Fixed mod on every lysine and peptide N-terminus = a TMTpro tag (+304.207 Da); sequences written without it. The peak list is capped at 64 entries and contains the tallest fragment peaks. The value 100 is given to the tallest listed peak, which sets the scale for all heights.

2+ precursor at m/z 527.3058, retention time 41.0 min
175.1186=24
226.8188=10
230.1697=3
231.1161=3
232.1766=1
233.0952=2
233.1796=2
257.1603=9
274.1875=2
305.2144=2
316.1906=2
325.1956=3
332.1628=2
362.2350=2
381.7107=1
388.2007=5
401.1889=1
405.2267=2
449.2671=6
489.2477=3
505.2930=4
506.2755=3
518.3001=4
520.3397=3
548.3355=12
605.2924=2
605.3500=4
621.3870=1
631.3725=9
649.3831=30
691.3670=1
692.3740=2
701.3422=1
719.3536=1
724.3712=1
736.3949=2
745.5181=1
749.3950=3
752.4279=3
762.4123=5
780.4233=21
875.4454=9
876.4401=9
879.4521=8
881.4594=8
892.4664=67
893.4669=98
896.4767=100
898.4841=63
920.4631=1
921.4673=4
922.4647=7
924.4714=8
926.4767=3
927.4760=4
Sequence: GSVTMVR [0.99]
Modified residues: only the fixed ones | Theoretical neutral mass: 1052.5973 Da | Matched intensity: 26% | Cleavages seen: 6 of 6 | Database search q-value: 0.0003 | Precursor neutral mass: 1052.597 Da | Residues whose order the peaks leave open: none
Ions assigned: {"y1": 175.1186, "y2-NH3": 257.1603, "y2": 274.1875, "tag ion": 305.2144, "internal VTM": 332.1628, "b1": 362.2350, "y3-NH3": 388.2007, "y3": 405.2267, "b2": 449.2671, "y4-NH3": 489.2477, "y4": 506.2755, "precursor-H2O²⁺": 518.3001, "a3": 520.3397, "b3": 548.3355, "a4": 621.3870, "b4-H2O": 631.3725, "b4": 649.3831, "y6": 692.3740, "a5": 752.4279, "b5-H2O": 762.4123, "b5": 780.4233}

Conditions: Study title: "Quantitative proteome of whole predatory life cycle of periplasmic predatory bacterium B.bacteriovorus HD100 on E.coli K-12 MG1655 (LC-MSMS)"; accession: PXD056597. Organism: Bdellovibrio bacteriovorus HD100. Conditions of this sample: strain: HD100 and K-12 MG1655; material: cell pellet; genotype: wild type; medium: Ca/HEPES buffer. Proteins were subjected to digestion with trypsin. MS used: Orbitrap Fusion Lumos.